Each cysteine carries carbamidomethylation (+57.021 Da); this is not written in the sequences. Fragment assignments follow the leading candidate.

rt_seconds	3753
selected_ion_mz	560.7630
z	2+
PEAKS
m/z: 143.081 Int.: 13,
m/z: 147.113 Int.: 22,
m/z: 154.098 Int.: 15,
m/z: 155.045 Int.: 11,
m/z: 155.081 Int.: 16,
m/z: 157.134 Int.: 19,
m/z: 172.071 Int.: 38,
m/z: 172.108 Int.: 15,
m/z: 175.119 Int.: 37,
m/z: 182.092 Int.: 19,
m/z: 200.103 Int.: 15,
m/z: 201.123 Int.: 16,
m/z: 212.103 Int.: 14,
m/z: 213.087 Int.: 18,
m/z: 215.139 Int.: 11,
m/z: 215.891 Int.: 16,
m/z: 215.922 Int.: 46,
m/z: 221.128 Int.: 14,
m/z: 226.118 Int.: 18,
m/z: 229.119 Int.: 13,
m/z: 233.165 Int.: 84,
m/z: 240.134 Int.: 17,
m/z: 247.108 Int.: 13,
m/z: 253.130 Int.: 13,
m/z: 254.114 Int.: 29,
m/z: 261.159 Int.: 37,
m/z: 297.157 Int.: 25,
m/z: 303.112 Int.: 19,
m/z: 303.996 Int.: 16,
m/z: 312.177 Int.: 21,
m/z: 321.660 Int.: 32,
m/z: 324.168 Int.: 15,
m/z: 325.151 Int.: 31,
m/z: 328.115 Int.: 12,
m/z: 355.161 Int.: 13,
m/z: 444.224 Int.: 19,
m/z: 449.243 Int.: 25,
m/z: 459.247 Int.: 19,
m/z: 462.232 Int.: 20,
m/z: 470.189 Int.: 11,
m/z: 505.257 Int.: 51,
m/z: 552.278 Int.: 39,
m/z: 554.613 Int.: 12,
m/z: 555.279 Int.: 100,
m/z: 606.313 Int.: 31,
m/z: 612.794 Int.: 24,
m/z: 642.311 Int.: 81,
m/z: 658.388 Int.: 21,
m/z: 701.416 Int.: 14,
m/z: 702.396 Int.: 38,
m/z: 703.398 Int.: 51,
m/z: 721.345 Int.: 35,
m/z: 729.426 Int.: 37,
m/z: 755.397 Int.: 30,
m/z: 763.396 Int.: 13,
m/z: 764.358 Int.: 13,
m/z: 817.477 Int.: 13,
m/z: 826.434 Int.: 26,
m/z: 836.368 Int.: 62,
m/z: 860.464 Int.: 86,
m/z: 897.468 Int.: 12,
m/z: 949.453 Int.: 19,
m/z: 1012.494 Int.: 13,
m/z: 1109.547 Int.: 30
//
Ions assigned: y1 (175.119); y2 (312.177); y3 (459.247); y4 (606.313); y5 (721.345); y6 (836.368); y7 (949.453); b2 (172.071); b2-NH3 (155.045)
ID: GNLDDFFHR (confidence 99%)
Modifications: none
Molecular formula: C50H69N15O15
Bonds covered: 7 of 8
From protein: Fibrinogen alpha chain (FGA, P02672)
Protein's organism: Bos taurus
Neutral mass: 1119.511 Da
Probably co-isolated: QAAAIDPDAALHAVCR [z=3] - b2 (200.103); y4 (505.257); y5 (642.311); y6 (755.397); y7 (826.434); y8 (897.468); y9 (1012.494); y10 (1109.547)

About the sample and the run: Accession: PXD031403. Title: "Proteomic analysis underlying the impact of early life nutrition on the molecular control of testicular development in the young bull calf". The biological source of the sample is Bos taurus. Sample details: material: testes parenchyma. Digestion enzyme: trypsin. Mass spectrometer Q Exactive, fragmentation HCD.